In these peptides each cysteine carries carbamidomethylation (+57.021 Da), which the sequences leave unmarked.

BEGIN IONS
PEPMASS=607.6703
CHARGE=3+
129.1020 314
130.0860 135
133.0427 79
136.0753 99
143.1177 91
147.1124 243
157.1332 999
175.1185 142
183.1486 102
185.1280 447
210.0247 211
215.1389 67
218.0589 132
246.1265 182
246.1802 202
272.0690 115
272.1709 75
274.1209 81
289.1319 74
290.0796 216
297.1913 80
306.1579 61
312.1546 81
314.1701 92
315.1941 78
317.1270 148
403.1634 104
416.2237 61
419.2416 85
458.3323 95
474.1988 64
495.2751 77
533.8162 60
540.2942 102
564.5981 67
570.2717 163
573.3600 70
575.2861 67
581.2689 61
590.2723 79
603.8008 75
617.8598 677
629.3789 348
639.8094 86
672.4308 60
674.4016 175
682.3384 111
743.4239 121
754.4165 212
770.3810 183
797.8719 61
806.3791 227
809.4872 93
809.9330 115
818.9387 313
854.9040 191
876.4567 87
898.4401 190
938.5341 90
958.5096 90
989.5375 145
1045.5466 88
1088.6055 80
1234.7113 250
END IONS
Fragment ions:
m/z 147.1124: y(1)+ +K
m/z 246.1802: y(2)+ +V
m/z 458.3323: y(4)+ +VI
m/z 573.3600: y(5)+ +D
m/z 672.4308: y(6)+ +V
m/z 809.4872: y(7)+ +H
m/z 938.5341: y(8)+ +E
m/z 533.8162: y(9)++ +K
m/z 1234.7113: y(11)+ +PA
m/z 617.8598: y(11)++
m/z 674.4016: y(12)++ +L
m/z 754.4165: y(13)++ +C
m/z 818.9387: y(14)++ +E
m/z 185.1280: b(2)+ +AL
m/z 314.1701: b(3)+ +E
m/z 474.1988: b(4)+ +C
m/z 575.2861: b(10)++
m/z 682.3384: b(12)++ +VD
m/z 129.1020: y(1)-H2O+
m/z 130.0860: y(1)-NH3+
m/z 809.9330: y(14)-H2O++
m/z 157.1332: a(2)+
m/z 246.1265: int. CL-CO
m/z 272.0690: int. EC-H2O
m/z 274.1209: int. CL
m/z 290.0796: int. EC
m/z 297.1913: int. PAK
m/z 403.1634: int. LEC
m/z 133.0427: imm(C(cam))
Candidate peptides:
1. ALECLPAKEHVDVIVK: confident, 99%
Mods: only the fixed ones; Formula: C81H137N21O24S; Monoisotopic mass: 1819.9866 Da; Precursor error: +1.4 ppm; Share of listed intensity explained: 59%; Cleavages seen: 12 of 15; Organism: Mus musculus; Observed mass: 1819.989 Da

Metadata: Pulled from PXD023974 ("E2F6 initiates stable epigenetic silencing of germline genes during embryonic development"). Derived from Mus musculus. Sample conditions: strain: E14TG2a embryonic stem cells; material: nuclear extract; genotype: 3xHA-E2F6 expressing; treatment: anti-HA immunoprecipitation. Instrument used: Q Exactive Plus.